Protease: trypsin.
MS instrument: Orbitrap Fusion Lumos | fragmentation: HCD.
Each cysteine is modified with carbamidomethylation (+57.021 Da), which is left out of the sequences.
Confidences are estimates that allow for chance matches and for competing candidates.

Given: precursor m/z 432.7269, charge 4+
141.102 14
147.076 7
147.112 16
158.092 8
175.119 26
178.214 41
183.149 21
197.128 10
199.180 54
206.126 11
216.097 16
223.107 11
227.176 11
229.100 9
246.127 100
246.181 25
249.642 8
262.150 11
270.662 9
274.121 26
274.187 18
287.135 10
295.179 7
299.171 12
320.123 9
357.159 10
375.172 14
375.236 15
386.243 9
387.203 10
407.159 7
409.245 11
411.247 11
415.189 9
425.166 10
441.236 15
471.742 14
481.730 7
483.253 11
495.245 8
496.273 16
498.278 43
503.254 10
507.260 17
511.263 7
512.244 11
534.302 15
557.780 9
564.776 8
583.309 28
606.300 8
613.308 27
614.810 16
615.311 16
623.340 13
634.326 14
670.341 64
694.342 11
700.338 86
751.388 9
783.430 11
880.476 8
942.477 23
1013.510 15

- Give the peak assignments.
  175.119 y1; 274.187 y2; 411.247 y3; 206.126 y3^2; 498.278 y4; 249.642 y4^2; 613.308 y5; 700.338 y6; 942.477 y7; 471.742 y7^2; 1013.510 y8; 507.260 y8^2; 614.810 y10^2; 227.176 b2; 387.203 b3; 158.092 y1-17; 199.180 a2; 287.135 internal TNA; 357.159 internal CIT-18; 375.172 internal CIT; 615.311 y10^2 M+1

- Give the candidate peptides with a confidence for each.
  IICITNAK[GG]SDSHVR, probability 0.99

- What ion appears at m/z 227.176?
  Peak m/z 227.176 -> b2: the first 2 residues (II), charge 1+.

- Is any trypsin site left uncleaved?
  There are none.

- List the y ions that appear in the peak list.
  y1, y2, y3, y4, y5, y6, y7, y8 and y10.

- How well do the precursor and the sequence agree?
  Calculated m/z: 432.7269; error: 0.0 ppm.